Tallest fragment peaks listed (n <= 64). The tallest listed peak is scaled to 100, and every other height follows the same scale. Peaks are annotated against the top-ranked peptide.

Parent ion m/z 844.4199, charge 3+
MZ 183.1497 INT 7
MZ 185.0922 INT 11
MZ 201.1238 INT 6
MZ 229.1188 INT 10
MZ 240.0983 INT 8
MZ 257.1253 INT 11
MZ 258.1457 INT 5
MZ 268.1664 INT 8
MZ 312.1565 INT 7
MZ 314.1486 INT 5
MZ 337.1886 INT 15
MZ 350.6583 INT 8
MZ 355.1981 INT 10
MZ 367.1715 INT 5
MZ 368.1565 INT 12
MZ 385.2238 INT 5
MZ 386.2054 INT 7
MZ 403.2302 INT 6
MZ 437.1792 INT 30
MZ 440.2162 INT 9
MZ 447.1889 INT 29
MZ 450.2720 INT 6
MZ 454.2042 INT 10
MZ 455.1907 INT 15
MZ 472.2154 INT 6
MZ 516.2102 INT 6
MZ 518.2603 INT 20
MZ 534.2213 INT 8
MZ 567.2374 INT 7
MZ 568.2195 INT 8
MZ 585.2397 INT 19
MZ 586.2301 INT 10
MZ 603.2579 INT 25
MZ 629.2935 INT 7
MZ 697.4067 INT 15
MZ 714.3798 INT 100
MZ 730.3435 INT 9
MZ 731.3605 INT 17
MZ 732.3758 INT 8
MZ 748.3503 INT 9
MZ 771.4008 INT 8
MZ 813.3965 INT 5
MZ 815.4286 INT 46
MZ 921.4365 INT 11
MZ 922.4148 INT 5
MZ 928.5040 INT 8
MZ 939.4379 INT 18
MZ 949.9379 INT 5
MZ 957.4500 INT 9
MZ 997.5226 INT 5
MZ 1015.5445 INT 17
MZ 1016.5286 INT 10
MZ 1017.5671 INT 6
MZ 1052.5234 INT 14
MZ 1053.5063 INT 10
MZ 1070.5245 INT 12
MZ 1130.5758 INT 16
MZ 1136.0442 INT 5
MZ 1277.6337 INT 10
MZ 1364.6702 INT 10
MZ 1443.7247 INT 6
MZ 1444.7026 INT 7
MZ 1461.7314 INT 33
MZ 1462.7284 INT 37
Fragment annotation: y3 = 403.2302 | y4 = 518.2603 | y6 = 714.3798 | y7 = 815.4286 | y8 = 928.5040 | y9 = 1015.5445 | y10 = 1130.5758 | y11 = 1277.6337 | y12 = 1364.6702 | y13 = 1461.7314 | y13(2+) = 731.3605 | b2 = 257.1253 | b4 = 472.2154 | b5 = 603.2579 | b7 = 813.3965 | b9 = 957.4500 | b10 = 1070.5245 | y2-NH3 = 258.1457 | y3-NH3 = 386.2054 | y9-H2O = 997.5226 | y13-H2O = 1443.7247 | y13-NH3 = 1444.7026 | b2-NH3 = 240.0983 | b3-H2O = 367.1715 | b3-NH3 = 368.1565 | b4-H2O = 454.2042 | b4-NH3 = 455.1907 | b5-H2O = 585.2397 | b5-NH3 = 586.2301 | b9-H2O = 939.4379 | b10-H2O = 1052.5234 | b10-NH3 = 1053.5063 | int. PS = 185.0922 | int. SL = 201.1238 | int. PLG = 268.1664 | int. PVD = 312.1565 | int. PLGS = 355.1981 | int. PVDQ = 440.2162 | int. PSFD = 447.1889 | int. PSFDS = 534.2213 | y13 isotope = 1462.7284
Sequences that fit:
1. QQQSMPLGSLPSFDSLTPVDQQK | high
Mods: none
Precursor error: +0.2 ppm
Explained intensity: 75%
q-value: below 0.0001
Observed mass: 2530.238 Da

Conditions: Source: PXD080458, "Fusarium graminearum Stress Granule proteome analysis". Organism: Fusarium graminearum. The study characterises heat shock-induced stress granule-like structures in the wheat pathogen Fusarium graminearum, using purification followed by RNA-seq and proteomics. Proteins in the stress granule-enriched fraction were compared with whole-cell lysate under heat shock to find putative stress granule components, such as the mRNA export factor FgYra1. Sample conditions: extract: stress granule-enriched fraction. The digest was prepared with trypsin. Spectra were acquired on Q Exactive.